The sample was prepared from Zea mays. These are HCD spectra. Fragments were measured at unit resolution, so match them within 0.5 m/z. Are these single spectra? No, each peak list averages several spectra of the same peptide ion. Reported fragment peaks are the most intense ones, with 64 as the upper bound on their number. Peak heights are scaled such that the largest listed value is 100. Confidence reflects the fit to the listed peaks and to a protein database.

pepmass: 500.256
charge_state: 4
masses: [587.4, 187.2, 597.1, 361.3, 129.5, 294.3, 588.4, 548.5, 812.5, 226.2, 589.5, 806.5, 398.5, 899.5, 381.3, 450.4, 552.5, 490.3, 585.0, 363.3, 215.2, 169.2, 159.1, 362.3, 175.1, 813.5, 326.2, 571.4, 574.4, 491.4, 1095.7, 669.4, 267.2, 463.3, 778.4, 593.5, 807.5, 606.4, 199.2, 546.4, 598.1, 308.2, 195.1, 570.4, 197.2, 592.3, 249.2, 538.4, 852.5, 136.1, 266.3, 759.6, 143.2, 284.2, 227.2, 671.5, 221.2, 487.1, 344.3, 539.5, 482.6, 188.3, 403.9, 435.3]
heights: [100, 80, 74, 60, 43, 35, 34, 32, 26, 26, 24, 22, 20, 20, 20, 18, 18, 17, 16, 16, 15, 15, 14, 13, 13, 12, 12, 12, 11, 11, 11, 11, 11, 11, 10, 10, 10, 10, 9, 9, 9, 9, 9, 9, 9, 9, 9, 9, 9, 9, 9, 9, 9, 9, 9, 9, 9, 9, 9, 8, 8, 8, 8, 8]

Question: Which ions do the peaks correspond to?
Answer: 587.4 [y4], 187.2 [a2], 597.1 [y10^2], 361.3 [y2], 294.3 [y4^2], 588.4 [y4 isotope], 548.5 [y9^2], 812.5 [y6], 806.5 [b7], 899.5 [y7], 450.4 [y7^2], 490.3 [y3], 585.0 [b11-H2O^2], 215.2 [b2], 159.1 [immonium W], 362.3 [y2 isotope], 175.1 [y1], 813.5 [y6 isotope], 326.2 [b3-H2O], 1095.7 [y9], 669.4 [b6], 463.3 [b4-H2O], 778.4 [a7], 807.5 [b7 isotope], 197.2 [b2-H2O], 538.4 [b5], 759.6 [y13^2], 344.3 [b3], 403.9 [b7^2]

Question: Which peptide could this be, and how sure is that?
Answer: TLEHGMHPPVSPKPEWR
Confidence: 0.99

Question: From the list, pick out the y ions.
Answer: y1, y2, y3, y4, y6, y7, y9, y10 and y13.

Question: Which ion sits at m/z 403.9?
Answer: Identity of m/z 403.9: b7^2 - the first 7 residues (TLEHGMH), charge 2+.

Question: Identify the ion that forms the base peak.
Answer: The ion y4 accounts for m/z 587.4: the last 4 residues (PEWR), charge 1+.

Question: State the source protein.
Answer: Phosphoenolpyruvate carboxylase 1 (PEP1, P04711), residues 698 to 714.